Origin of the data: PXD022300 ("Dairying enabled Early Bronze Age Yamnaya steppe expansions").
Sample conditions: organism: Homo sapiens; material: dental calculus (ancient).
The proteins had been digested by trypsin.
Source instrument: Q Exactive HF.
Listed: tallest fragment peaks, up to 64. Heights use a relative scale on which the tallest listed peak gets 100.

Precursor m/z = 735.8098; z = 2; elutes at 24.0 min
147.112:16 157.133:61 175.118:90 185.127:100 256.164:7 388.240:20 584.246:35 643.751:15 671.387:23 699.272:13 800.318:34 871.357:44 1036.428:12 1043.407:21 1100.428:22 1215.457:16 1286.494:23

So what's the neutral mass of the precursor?
In daltons, 1469.605, from (m/z − 1.00728) × 2.

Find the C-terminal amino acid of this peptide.
Arginine (R)

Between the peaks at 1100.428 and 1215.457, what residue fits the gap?
That is a gap of 115.029, so it matches asparagine (N) with deamidation (residue mass 115.027).

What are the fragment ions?
y1 +R = 175.118, y4 +FM[+15.9949]N[+0.9840] = 584.246, y5 +D = 699.272, y6 +T = 800.318, y7 +A = 871.357, y9 +GD = 1043.407, y10 +G = 1100.428, y11 +N[+0.9840] = 1215.457, y12 +A = 1286.494, y12(2+) = 643.751, b2 +IA = 185.127, b3 +A = 256.164, y10-CH4SO = 1036.428, a2 = 157.133

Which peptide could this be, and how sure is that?
IAAN[+0.9840]GGDATDFM[+15.9949]N[+0.9840]R 99%

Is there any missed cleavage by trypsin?
Count: 0.